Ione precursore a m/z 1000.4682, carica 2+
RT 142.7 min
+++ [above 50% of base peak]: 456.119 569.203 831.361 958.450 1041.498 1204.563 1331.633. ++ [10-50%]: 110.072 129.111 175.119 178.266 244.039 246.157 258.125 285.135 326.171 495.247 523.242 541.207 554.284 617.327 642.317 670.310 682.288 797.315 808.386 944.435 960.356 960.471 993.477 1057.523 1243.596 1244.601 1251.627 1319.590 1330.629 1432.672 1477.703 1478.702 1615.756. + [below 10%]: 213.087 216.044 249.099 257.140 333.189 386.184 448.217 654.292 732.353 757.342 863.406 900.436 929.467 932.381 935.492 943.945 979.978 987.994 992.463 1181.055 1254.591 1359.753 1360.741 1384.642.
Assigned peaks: 175.119 y1+ +R, 246.157 y2+ +A, 617.327 y5+ +LEE, 732.353 y6+ +D, 958.450 y8+ +PE, 1057.523 y9+ +V, 1243.596 y10+ +W, 1330.629 y11+ +S, 1477.703 y12+ +F, 258.125 b2+ +AW, 386.184 b3+ +Q, 523.242 b4+ +H, 670.310 b5+ +F, 757.342 b6+ +S, 863.406 y14-NH3++, 495.247 a4+, 642.317 a5+, 326.171 internal VPE, 110.072 immonium H
Candidates:
1. AWQHFSWVPEDLEEAR	0.99
Modified residues: none
Molecular formula: C92H126N24O27
Calculated monoisotopic mass: 1998.9224 Da
Intensity explained: 27%
Backbone bonds with an ion: 11 of 15
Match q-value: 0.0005
Species: Rhizobium etli
Stretches of unproven order: A1-W2, P9-E10, L12-E14

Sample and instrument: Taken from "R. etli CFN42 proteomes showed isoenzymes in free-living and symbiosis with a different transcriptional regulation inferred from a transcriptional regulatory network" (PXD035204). Sampled organism(s): Rhizobium etli CFN 42. Recorded for this sample: strain: CFN42; material: free-living cells; setting: free-living culture; time: 6 h growth; medium: minimal medium with ammonium chloride and succinate. Digestion of the proteins employed trypsin. Spectra were recorded on LTQ using HCD fragmentation.